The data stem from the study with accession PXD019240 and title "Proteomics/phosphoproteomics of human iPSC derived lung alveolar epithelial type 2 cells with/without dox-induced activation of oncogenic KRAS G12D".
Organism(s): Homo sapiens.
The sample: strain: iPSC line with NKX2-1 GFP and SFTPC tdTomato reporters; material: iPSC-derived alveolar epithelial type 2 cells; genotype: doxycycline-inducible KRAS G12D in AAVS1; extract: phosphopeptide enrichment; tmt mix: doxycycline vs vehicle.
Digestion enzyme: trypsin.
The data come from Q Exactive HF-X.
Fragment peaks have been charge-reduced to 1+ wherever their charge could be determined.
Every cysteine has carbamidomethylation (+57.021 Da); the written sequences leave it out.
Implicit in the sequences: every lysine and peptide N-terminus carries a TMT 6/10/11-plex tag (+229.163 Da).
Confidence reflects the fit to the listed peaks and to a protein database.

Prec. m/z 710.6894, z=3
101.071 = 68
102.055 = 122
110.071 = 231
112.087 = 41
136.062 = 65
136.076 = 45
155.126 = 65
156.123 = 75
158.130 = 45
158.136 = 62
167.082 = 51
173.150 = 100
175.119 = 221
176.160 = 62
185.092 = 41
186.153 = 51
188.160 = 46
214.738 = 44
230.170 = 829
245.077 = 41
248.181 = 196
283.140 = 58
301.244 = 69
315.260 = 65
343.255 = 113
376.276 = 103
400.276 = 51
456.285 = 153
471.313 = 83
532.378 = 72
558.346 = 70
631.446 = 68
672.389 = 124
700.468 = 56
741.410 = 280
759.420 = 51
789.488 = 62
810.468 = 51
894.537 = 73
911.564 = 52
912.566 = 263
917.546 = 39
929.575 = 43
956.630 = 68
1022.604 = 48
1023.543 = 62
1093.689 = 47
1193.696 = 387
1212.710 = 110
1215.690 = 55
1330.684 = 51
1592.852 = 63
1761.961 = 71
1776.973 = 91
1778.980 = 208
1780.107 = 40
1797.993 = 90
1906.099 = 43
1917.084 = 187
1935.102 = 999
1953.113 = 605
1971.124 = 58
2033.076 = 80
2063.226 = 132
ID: LGASNS(ph)PGQPNS(ph)VKR [firm, 99%]
Mods: phosphorylation on S6 and phosphorylation on S12 | Calculated mass: 2129.0437 Da | Bond coverage: 8 of 14 | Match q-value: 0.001 | Protein: RNA-binding protein 25 (RBM25, P49756)
Fragment ions:
- imm(Q), 101.07
- imm(R-NH3), 112.09
- y1, 175.12
- cleaved tag, 230.17
- PGQ internal, 283.14
- a1, 315.26
- b1, 343.26
- b2, 400.28
- y6-H3PO4^2+, 456.29
- b3, 471.31
- y2, 532.38
- b4, 558.35
- y3, 631.45
- b5, 672.39
- y4-H3PO4, 700.47
- b6-H3PO4, 741.41
- y6-H3PO4, 911.56
- b9-H3PO4, 1023.54
- y9-H3PO4, 1193.70